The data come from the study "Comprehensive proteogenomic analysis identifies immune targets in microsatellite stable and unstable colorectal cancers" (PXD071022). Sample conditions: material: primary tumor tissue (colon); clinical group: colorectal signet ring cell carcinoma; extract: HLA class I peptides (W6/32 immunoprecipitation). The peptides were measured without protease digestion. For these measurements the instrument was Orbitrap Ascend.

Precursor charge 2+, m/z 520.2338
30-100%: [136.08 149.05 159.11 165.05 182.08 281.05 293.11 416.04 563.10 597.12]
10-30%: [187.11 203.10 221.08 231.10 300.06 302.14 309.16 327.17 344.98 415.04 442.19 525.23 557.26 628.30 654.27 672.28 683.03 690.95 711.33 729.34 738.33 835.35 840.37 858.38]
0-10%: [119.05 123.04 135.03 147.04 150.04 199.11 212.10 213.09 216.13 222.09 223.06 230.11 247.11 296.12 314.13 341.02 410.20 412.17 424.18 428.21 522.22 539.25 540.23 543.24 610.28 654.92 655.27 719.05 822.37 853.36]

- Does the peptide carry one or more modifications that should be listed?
  No modifications to list.

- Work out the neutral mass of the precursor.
  1038.453 Da, i.e. (m/z − 1.00728) × 2.

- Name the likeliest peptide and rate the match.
  SVDPTQTEY
Reliability: 0.99

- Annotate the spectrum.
  159.11 [a(2)] | 182.08 [y(1)] | 136.08 [imm Y] | 293.11 [y(2)-H2O] | 327.17 [int PTQ] | 858.38 [b(8)] | 840.37 [b(8)-H2O] | 711.33 [b(7)-H2O] | 187.11 [b(2)] | 302.14 [b(3)] | 729.34 [b(7)] | 835.35 [y(7)-H2O] | 309.16 [int PTQ-H2O] | 628.30 [b(6)] | 442.19 [int DPTQ] | 557.26 [int PTQTE] | 738.33 [y(6)] | 853.36 [y(7)] | 296.12 [int DPT-H2O] | 412.17 [y(3)] | 610.28 [b(6)-H2O] | 314.13 [int DPT] | 540.23 [y(4)] | 428.21 [int PTQT] | 522.22 [y(4)-H2O]

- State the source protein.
  Cold shock domain-containing protein E1 (CSDE1, O75534), residues 607 to 615.

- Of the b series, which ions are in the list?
  b2, b3, b6, b7 and b8.